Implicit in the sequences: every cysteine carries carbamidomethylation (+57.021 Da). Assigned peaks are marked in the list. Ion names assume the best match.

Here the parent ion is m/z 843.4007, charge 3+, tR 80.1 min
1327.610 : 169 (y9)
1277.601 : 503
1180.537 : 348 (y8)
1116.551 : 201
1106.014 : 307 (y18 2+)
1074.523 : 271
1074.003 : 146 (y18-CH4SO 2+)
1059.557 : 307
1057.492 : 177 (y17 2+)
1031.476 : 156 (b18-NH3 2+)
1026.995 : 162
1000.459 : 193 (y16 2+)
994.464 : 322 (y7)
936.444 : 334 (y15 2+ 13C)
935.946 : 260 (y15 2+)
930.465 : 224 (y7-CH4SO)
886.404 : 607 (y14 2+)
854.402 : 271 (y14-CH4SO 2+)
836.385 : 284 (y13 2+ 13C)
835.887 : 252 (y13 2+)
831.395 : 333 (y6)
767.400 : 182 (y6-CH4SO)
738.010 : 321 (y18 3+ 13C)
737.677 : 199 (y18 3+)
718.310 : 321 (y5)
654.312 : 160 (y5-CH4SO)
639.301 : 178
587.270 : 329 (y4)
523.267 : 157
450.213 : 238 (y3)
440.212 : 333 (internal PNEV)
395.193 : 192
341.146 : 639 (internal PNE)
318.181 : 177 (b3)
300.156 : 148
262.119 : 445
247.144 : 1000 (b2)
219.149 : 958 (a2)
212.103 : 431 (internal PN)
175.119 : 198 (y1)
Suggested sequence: VFAPNEVTGASQFWYLMHQM[Oxidation]R
Match confidence: 98%
Matched intensity: 79%
Bonds covered: 15 of 20
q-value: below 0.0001
Source protein: Ribosomal protein L18 (Esi_0321_0011, D8LL36)
Position in protein: 90-110
Measured neutral mass: 2527.180 Da
Residues the ladder does not order: V1-F2, G9-Q12, Q19-M20

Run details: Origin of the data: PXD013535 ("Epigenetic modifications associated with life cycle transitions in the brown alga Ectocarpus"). The sample analysed here came from Ectocarpus siliculosus. The sample: strain: Ec32; material: histones from isolated nuclei; extract: acid-extracted histones, SDS-PAGE gel band, protease digest. Protein digestion was performed with trypsin. Instrument: Q Exactive HF-X; fragmentation: HCD.